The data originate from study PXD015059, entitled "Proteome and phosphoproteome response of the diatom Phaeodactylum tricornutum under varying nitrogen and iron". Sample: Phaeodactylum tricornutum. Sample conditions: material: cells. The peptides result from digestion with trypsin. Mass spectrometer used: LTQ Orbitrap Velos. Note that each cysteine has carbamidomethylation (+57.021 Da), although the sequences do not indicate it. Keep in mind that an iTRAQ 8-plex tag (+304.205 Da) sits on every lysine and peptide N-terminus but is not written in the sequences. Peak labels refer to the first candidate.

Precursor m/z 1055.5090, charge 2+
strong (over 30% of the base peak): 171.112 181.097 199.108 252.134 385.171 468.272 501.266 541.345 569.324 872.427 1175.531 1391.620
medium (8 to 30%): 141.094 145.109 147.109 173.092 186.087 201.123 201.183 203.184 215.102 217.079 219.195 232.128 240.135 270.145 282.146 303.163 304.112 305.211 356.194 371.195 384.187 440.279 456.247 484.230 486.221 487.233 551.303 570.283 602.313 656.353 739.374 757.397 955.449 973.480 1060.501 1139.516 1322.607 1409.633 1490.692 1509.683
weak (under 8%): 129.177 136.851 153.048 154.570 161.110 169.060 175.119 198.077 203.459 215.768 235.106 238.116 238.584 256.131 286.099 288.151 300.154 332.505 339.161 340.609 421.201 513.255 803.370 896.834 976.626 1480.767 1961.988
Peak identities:
171.112: internal TP-CO
173.092: internal TA
181.097: internal TP-H2O
186.087: internal AN
199.108: internal TP
201.123: internal VT
215.102: y2-NH3
217.079: internal TD
232.128: y2
235.106: internal FS
252.134: internal PTA-H2O
270.145: internal PTA
282.146: internal TPT-H2O
300.154: internal TPT
303.163: y3
304.112: internal STD
305.211: tag ion
384.187: internal PTAN
440.279: a1
468.272: b1
501.266: y5
551.303: b2-H2O
569.324: b2
602.313: y6
656.353: b3
757.397: b4
872.427: b5
955.449: b6-H2O
973.480: b6
1060.501: b7
1175.531: b8
1322.607: b9
1391.620: b10-H2O
1409.633: b10
1490.692: b11-H2O
Putative peptide: YTSTDTSDFSVTPTANV 0.99
Modifications: only the fixed ones
Mass error: -1.1 ppm
Intensity explained: 69%
Bond coverage: 14 of 16
From protein: Ribulose bisphosphate carboxylase large chain (rbcL, Q9TK52)
Measured neutral mass: 2109.003 Da